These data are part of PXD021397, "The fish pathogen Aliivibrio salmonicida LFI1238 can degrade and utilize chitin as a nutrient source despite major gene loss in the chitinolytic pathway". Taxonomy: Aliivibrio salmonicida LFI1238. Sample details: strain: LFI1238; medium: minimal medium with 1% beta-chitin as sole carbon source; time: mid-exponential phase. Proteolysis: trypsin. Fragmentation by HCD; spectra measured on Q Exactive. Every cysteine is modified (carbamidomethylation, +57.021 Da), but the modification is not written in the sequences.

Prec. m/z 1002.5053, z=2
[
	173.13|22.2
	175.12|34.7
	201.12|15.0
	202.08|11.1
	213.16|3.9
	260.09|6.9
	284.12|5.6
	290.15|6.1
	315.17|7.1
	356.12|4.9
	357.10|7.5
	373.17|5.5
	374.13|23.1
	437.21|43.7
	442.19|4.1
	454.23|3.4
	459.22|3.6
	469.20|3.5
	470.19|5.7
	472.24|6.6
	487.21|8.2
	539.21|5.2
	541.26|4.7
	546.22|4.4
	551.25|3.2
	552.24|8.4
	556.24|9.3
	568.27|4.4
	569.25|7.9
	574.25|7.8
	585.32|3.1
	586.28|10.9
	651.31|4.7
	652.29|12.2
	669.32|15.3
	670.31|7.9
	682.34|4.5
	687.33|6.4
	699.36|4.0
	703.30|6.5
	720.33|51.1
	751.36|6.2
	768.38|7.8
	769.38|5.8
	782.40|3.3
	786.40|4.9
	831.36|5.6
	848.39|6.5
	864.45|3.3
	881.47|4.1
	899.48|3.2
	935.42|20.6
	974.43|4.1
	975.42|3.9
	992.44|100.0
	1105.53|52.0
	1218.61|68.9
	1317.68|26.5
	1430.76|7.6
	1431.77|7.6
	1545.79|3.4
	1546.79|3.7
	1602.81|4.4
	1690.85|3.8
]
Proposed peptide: TVNSGDLVLLGSQPADFDR - 99%
Mods: none
Elemental formula: C86H138N24O31
From protein: Autoinducer 2-binding periplasmic protein LuxP (rbsB, B6EKG9)
Protein's organism: Aliivibrio salmonicida
Order taken from the database: T1-V2, P14-A15
Identified fragments:
| m/z | ion |
|---|---|
| 173.13 | a2+ |
| 175.12 | y1+ |
| 201.12 | b2+ |
| 202.08 | int(NS) |
| 213.16 | int(LV) |
| 260.09 | int(SGD) |
| 284.12 | int(PAD) |
| 290.15 | y2+ |
| 315.17 | b3+ |
| 373.17 | int(SGDL) |
| 374.13 | int(NSGD) |
| 437.21 | y3+ |
| 442.19 | b5-NH3+ |
| 459.22 | b5+ |
| 546.22 | int(PADFD) |
| 552.24 | y4+ |
| 556.24 | b6-H2O+ |
| 574.25 | b6+ |
| 669.32 | b7-H2O+ |
| 687.33 | b7+ |
| 703.30 | y6-NH3+ |
| 720.33 | y6+ |
| 768.38 | b8-H2O+ |
| 769.38 | b8-NH3+ |
| 786.40 | b8+ |
| 831.36 | y7-NH3+ |
| 848.39 | y7+ |
| 881.47 | b9-H2O+ |
| 899.48 | b9+ |
| 935.42 | y8+ |
| 974.43 | y9-H2O+ |
| 975.42 | y9-NH3+ |
| 992.44 | y9+ |
| 1105.53 | y10+ |
| 1218.61 | y11+ |
| 1317.68 | y12+ |
| 1430.76 | y13+ |
| 1431.77 | y13+ M+1 |
| 1545.79 | y14+ |
| 1546.79 | y14+ M+1 |
| 1602.81 | y15+ |